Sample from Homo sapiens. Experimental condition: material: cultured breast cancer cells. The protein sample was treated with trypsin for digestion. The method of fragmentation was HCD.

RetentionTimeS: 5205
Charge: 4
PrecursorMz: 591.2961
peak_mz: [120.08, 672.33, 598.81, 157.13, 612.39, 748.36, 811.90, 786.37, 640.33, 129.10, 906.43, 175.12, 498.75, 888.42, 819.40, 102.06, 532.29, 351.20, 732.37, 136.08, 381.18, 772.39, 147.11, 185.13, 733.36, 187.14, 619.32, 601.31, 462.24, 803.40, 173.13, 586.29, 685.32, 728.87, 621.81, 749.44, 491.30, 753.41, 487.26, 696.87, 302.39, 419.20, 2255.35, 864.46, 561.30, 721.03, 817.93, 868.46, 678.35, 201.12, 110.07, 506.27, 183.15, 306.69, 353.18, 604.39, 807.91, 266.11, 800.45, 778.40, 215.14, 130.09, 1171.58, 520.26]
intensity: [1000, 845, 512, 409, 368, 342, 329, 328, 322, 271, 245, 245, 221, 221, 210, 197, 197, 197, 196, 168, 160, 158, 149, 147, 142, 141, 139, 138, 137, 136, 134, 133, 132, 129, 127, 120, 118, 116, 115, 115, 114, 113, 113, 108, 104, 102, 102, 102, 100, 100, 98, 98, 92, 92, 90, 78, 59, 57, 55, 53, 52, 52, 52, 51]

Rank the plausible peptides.
* RDFLSEASIM[Oxidation]GQFDHPNIIR (prob. 99%)

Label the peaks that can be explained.
y1+ +R at 175.12, y5+ at 612.39, y5++ at 306.69, y6+ +H at 749.44, y7+ +D at 864.46, y8++ +F at 506.27, y10++ +GQ at 598.81, y11++ +M[Oxidation] at 672.33, y12++ +I at 728.87, y13++ +S at 772.39, y14++ +A at 807.91, b3+ +RDF at 419.20, b4+ +L at 532.29, b5+ +S at 619.32, b6+ +E at 748.36, b7+ +A at 819.40, b8+ +S at 906.43, y9-H2O++ at 561.30, y11-CH4SO++ at 640.33, y12-CH4SO++ at 696.87, b5-H2O+ at 601.31, b8-H2O+ at 888.42, internal LS-CO at 173.13, internal LS at 201.12, immonium E at 102.06, immonium H at 110.07, immonium F at 120.08

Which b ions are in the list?
b3, b4, b5, b6, b7 and b8.